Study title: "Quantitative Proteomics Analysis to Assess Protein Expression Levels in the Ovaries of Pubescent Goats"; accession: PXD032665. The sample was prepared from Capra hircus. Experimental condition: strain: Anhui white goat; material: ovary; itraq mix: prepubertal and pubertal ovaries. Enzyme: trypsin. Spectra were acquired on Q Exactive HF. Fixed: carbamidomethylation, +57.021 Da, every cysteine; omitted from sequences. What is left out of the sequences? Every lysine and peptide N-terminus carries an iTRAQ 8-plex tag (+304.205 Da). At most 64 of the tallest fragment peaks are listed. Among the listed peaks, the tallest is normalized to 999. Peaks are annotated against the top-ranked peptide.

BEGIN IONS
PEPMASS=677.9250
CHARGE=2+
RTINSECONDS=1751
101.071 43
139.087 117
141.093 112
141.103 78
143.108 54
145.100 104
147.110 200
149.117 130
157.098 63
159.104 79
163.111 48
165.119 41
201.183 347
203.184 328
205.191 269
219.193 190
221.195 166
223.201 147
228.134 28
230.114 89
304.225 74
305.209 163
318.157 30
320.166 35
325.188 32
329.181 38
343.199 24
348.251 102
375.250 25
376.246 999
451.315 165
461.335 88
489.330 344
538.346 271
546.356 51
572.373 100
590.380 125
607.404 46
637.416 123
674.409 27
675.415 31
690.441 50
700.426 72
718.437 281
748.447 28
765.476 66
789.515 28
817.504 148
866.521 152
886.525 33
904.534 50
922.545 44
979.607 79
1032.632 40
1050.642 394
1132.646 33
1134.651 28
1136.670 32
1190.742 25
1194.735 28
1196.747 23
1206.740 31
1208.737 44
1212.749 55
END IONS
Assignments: immonium Q at 101.071, int(QV) at 228.134, int(TQ) at 230.114, tag ion at 305.209, int(TQV) at 329.181, a1 at 348.251, b1 at 376.246, y1 at 451.315, a2 at 461.335, b2 at 489.330, y2 at 538.346, b3-H2O at 572.373, b3 at 590.380, y3 at 637.416, a4 at 690.441, b4-H2O at 700.426, b4 at 718.437, y4-NH3 at 748.447, y4 at 765.476, a5 at 789.515, b5 at 817.504, y5 at 866.521, b6-H2O at 886.525, b6 at 904.534, y6 at 979.607
Leading candidate: AITQVSK
Estimated confidence: 99%
Next best: -
Monoisotopic mass: 1353.8441 Da; Precursor error: -6.4 ppm; Bond coverage: 6 of 6; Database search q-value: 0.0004; Observed mass: 1353.835 Da; Residues whose order the peaks leave open: none